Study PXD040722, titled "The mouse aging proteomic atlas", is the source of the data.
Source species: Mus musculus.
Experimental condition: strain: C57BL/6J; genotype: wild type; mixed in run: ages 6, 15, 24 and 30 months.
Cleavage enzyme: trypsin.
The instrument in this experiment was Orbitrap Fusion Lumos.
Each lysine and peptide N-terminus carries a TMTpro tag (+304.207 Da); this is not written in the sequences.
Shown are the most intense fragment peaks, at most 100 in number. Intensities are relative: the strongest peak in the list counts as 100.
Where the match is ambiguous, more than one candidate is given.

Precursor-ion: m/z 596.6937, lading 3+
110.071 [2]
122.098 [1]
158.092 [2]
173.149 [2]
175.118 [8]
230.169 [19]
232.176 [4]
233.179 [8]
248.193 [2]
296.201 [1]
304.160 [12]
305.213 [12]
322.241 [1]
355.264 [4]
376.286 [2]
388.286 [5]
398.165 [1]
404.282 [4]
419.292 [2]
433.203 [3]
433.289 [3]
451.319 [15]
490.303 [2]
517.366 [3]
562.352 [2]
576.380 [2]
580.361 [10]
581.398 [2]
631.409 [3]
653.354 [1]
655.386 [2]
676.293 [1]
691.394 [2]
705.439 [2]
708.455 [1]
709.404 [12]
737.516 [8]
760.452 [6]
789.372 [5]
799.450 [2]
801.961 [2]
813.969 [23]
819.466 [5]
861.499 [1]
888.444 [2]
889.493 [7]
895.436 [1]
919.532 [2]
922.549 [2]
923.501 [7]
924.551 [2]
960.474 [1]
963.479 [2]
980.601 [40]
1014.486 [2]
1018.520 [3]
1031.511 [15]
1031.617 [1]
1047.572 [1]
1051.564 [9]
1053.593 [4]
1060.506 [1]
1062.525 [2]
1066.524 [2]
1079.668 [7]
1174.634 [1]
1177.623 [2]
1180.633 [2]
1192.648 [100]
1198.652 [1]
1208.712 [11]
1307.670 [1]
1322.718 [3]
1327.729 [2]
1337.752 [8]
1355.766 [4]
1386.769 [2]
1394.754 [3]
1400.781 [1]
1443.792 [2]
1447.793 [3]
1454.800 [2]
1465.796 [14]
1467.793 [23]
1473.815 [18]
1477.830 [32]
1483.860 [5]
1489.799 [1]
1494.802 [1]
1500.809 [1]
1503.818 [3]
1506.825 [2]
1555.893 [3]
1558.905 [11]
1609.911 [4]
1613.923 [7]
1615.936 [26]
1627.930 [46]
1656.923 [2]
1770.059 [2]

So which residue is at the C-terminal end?
That is lysine (K).

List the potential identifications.
KQDVEEK
Confidence: 99%

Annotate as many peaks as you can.
980.601 [b3], 451.319 [y1], 305.213 [whole tag], 709.404 [y3], 1208.712 [b5], 580.361 [y2], 1051.564 [y6], 737.516 [b1], 1337.752 [b6], 1079.668 [b4], 923.501 [y5], 433.289 [b2++], 691.394 [y3-H2O], 562.352 [y2-H2O]

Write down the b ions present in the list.
b1, b2, b3, b4, b5 and b6.